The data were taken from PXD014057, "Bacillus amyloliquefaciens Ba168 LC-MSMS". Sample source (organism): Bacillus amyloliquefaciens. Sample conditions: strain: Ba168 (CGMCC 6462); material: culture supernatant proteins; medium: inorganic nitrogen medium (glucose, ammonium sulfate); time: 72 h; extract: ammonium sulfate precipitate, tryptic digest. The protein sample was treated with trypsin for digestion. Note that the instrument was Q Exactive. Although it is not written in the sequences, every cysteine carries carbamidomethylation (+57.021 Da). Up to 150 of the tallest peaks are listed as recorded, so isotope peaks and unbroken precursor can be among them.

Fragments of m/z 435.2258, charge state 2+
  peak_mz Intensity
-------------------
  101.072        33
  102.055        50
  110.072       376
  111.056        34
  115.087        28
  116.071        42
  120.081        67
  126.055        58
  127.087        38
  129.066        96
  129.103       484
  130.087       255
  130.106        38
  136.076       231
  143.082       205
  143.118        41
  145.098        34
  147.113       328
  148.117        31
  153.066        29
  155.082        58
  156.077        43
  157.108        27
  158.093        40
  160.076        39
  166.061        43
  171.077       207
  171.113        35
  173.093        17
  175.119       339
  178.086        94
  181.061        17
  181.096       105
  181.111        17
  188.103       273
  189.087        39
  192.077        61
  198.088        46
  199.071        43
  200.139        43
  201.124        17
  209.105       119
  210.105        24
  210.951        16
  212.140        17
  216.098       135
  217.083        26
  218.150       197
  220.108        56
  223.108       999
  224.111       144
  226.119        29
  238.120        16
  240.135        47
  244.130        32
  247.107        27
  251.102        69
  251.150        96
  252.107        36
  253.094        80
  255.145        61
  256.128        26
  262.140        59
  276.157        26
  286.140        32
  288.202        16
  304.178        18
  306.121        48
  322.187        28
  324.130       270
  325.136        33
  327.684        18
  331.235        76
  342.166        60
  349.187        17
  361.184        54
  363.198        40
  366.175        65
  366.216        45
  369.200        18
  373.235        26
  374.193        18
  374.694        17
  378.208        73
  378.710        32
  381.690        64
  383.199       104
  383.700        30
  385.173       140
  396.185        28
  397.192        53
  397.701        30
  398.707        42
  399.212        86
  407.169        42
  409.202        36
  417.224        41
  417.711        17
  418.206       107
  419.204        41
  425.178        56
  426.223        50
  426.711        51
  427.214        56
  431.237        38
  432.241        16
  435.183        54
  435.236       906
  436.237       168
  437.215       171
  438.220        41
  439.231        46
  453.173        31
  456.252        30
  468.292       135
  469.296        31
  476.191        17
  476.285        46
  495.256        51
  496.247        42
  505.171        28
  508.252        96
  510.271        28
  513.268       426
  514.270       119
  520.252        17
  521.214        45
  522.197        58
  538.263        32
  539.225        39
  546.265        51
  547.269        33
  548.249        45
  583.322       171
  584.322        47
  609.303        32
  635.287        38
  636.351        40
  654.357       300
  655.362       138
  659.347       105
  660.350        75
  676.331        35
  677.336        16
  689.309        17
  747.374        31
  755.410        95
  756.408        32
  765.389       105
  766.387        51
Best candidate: NTADHIAK (99%)
PTMs: none
Monoisotopic mass: 868.4403 Da
Share of listed intensity explained: 35%
Bonds covered: 7 of 7
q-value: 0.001
Protein: DEAD-box ATP-dependent RNA helicase CshB (cshB, A0AAP7N5Q8)
Protein positions: 256-263
Taxon: Bacillus amyloliquefaciens
Neutral mass: 868.437 Da
Order not fixed by the main ion series: none
Peak annotations: 110.072 imm(H), 129.103 y1-H2O, 130.087 y1-NH3, 130.106 y1-H2O isotope, 147.113 y1, 148.117 y1 isotope, 188.103 a2, 198.088 b2-H2O, 199.071 b2-NH3, 200.139 y2-H2O, 201.124 y2-NH3, 216.098 b2, 218.150 y2, 322.187 int HIA, 324.130 int ADH, 325.136 int ADH isotope, 327.684 y6++, 331.235 y3, 366.175 int DHI, 369.200 y7-H2O++, 378.208 y7++, 378.710 y7++ isotope, 425.178 int TADH, 426.223 precursor-H2O++, 426.711 precursor-NH3++, 437.215 int ADHI, 438.220 int ADHI isotope, 468.292 y4, 469.296 y4 isotope, 521.214 b5-H2O, 522.197 b5-NH3, 539.225 b5, 583.322 y5, 584.322 y5 isotope, 635.287 b6-NH3, 636.351 y6-H2O, 654.357 y6, 655.362 y6 isotope, 755.410 y7, 756.408 y7 isotope